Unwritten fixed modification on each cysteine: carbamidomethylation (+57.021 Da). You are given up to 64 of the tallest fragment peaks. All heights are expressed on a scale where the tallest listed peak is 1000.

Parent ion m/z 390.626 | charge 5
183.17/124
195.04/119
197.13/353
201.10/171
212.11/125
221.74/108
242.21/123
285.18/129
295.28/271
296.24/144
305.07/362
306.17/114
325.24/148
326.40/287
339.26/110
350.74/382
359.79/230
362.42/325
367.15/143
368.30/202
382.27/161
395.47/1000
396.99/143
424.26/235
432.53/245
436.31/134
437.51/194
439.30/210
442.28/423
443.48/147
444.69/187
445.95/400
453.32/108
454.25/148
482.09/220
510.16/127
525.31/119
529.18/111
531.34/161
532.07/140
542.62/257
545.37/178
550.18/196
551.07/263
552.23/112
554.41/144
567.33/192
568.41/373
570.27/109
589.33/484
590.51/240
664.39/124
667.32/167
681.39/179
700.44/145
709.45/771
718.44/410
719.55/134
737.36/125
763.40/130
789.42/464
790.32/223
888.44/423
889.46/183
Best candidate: GLKPNNLKPVVAEFHGTK - 99%
Chemical formula: C89H145N25O24 | Monoisotopic mass: 1948.0894 Da | Backbone bonds with an ion: 9 of 17 | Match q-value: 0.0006 | Organism: Bos taurus | Measured neutral mass: 1948.094 Da | Peptide ends: one end was not made by the enzyme
Fragment assignments: 305.07: y3; 442.28: y4; 589.33: y5; 718.44: y6; 789.42: y7; 395.47: y7^2+; 888.44: y8; 362.42: y10^3+; 737.36: b7; 482.09: b9^2+; 531.34: b10^2+; 681.39: b13^2+; 368.30: a4; 590.51: y5 isotope; 719.55: y6 isotope; 790.32: y7 isotope; 889.46: y8 isotope

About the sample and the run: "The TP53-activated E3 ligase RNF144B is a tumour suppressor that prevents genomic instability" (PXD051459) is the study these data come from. Sample: Mus musculus. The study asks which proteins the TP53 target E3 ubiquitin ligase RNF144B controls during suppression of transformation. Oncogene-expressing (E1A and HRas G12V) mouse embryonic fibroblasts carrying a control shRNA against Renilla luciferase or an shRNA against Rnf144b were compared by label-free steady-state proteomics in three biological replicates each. Sample details: material: oncogene-expressing (E1A, HRas G12V) mouse embryonic fibroblasts; genotype: Rnf144b knockdown (shRNA); medium: DMEM with 10% FBS. Cleaved with trypsin. The fragmentation method was HCD, and the measurements were made on Orbitrap Eclipse. Fragments were measured at unit resolution, so match them within 0.5 m/z.